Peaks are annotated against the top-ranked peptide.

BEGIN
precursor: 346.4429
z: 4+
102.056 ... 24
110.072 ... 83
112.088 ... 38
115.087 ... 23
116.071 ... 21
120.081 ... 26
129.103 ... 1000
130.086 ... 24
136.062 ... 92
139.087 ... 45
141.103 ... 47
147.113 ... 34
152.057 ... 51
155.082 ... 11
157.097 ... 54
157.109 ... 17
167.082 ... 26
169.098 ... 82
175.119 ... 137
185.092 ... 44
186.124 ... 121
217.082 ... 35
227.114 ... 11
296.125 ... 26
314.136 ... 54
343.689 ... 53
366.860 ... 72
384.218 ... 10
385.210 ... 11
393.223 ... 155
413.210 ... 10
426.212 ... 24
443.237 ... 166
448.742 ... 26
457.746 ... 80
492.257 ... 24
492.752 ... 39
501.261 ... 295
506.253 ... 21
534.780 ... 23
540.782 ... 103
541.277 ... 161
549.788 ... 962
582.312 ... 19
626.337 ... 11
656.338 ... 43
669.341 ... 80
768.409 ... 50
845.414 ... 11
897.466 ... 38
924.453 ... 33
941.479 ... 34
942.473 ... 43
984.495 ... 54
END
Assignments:
175.119: y1 +R
443.237: y4 +PGN
343.689: y6 2+ +SR
393.223: y7 2+ +V
457.746: y8 2+ +E
501.261: y9 2+ +S
549.788: y10 2+ +P
366.860: y10 3+
157.097: b2 +VG
157.109: y1-H2O
426.212: y4-NH3
582.312: y5-NH3
669.341: y6-NH3
768.409: y7-NH3
384.218: y7-H2O 2+
448.742: y8-H2O 2+
984.495: y9-NH3
492.257: y9-H2O 2+
492.752: y9-NH3 2+
540.782: y10-H2O 2+
541.277: y10-NH3 2+
139.087: b2-H2O
129.103: a2
155.082: PG internal
167.082: PS-H2O internal
185.092: PS internal
186.124: GK internal
217.082: SE internal
296.125: PSE-H2O internal
314.136: PSE internal
656.338: PSEVSR internal
102.056: immonium E
112.088: immonium R-NH3
Leading candidate: VGKPSEVSRPGNR
Match confidence: very strong, 99%
Modifications: none; Calculated monoisotopic mass: 1381.7426 Da; Cleavages seen: 8 of 12; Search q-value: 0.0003; Organism: Neurospora crassa; Order not fixed by the main ion series: V1-G2, S8-R9, P10-N12

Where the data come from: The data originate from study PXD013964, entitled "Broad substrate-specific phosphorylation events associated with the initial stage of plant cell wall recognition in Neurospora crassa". Sample: Neurospora crassa. Sample details: strain: FGSC 2489; genotype: wild type; medium: Vogel's salts, pre-grown on 2% sucrose; treatment: cellobiose; dose: 0.5%; time: 2 minute. Proteins were proteolysed with trypsin. Note that the instrument was Q Exactive.